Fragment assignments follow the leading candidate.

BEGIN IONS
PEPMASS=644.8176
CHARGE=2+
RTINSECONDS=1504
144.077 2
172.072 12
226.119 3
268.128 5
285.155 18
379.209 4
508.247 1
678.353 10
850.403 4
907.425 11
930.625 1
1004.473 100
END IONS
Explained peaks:
144.077  a2
172.072  b2
268.128  b3-17
285.155  b3
379.209  y3
508.247  y4
678.353  y6
850.403  y8
907.425  y9
1004.473  y10
Interpretation: NGLPGGDAVEGFR
Confidence: 99%
Runners-up: nothing close
Modified residues: none
Error: -0.1 ppm
Bonds covered: 7 of 12
From protein: Twinarginine translocation pathway protein, putative (ACA1_068450, L8HFQ2)
Residues: 333-345
Organism: Acanthamoeba castellanii
Neutral mass: 1287.621 Da

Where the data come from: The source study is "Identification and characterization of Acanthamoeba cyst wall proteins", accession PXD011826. The sample was taken from Acanthamoeba castellanii str. Neff. Sample details: strain: Neff; material: purified mature cyst walls. Peptides were generated by digestion with trypsin.